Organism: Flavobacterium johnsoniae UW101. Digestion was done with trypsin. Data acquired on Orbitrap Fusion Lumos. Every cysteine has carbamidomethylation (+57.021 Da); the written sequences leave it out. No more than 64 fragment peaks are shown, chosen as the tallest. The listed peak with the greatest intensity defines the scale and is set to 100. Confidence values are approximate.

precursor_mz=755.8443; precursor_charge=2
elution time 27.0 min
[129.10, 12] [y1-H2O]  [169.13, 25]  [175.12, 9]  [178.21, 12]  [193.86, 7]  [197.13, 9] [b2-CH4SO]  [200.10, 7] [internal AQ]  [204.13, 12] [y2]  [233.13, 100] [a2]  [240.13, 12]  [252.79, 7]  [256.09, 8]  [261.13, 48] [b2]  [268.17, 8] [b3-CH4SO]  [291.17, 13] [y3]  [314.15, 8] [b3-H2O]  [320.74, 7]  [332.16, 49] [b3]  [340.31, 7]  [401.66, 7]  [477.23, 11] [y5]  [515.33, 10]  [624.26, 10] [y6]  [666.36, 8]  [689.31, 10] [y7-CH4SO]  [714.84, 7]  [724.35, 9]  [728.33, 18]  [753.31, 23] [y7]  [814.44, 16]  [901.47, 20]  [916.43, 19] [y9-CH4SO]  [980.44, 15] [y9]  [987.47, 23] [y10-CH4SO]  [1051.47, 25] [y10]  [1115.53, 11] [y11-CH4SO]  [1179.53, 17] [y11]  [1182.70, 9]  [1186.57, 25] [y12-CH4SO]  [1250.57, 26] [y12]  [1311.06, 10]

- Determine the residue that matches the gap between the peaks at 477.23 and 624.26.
  Observed 147.03, residue mass 147.04, matched to methionine (M) with oxidation.

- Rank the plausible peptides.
  M(+15.99)IAQANIEM(+15.99)DASGK, near certain, 99%

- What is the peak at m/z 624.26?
  It is y6 at m/z 624.26: the last 6 residues (MDASGK), charge 1+.

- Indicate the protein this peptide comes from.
  DNA-directed RNA polymerase subunit beta (rpoB, A5FIJ3), residues 577 to 590.

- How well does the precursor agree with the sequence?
  Taking 755.8474 as the calculated m/z, the error equals -4.2 ppm.